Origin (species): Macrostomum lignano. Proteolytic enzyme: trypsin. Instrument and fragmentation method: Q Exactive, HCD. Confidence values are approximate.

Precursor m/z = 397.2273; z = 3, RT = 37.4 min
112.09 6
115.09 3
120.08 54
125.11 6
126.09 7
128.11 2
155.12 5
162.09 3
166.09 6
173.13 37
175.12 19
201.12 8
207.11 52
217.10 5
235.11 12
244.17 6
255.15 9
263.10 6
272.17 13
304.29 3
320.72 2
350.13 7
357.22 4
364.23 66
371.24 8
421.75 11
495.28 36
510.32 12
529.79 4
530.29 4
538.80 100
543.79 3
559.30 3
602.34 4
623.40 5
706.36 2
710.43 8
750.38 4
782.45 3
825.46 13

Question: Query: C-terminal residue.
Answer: Arginine, i.e. R.

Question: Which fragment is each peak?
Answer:
- imm(R-NH3), 112.09
- imm(F), 120.08
- a2, 173.13
- y1, 175.12
- b2, 201.12
- int. SF-CO, 207.11
- int. SF-H2O, 217.10
- int. SF, 235.11
- y2-NH3, 255.15
- int. FD, 263.10
- y2, 272.17
- y5 2+, 320.72
- int. SFD, 350.13
- int. SIR, 357.22
- y6 2+, 364.23
- y3, 371.24
- y7 2+, 421.75
- y8 2+, 495.28
- y4-NH3, 510.32
- y9-H2O 2+, 529.79
- y9-H2O 2+ isotope, 530.29
- y9 2+, 538.80
- y5-NH3, 623.40
- y6-NH3, 710.43
- y7-NH3, 825.46

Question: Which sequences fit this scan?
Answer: LSFDSIRVPR
ID confidence: very high

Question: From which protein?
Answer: acyl-CoA oxidase (A0A1I8IR74), residues 542 to 551; it is shared, with other genes numbering 2.

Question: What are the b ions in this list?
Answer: b2.

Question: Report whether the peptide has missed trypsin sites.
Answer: 1 in total, after R7.